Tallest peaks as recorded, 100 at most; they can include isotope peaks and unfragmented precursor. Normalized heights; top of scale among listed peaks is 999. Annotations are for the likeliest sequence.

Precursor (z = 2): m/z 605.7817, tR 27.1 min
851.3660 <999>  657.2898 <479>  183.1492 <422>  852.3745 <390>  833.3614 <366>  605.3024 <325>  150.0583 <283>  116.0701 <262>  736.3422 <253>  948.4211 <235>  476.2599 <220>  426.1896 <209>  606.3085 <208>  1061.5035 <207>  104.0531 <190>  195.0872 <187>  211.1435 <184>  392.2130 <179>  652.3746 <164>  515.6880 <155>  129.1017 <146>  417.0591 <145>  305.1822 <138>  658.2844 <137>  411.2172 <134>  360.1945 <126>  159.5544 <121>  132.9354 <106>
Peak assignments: 150.0583 [y1]; 360.1945 [y3]; 195.0872 [b2]; 476.2599 [b5]; 736.3422 [b7]; 851.3660 [b8]; 426.1896 [b8^2+]; 948.4211 [b9]; 1061.5035 [b10]; 833.3614 [b8-H2O]; 183.1492 [internal PI-CO]; 211.1435 [internal PI]; 657.2898 [internal PALEMD]; 104.0531 [imm. M]; 852.3745 [b8 M+1]
Top hit: GHPALEMDPIM (0.99)
Formula: C52H83N13O16S2
Matched intensity: 68%

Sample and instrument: Sample species: Eubacterium maltosivorans. The sample: material: cells; medium: basal medium with 2.5 g/L peptone and 2.5 g/L yeast extract; time: late exponential phase. The peptides come from proteins digested with trypsin. These are HCD spectra acquired on Orbitrap Exploris 480.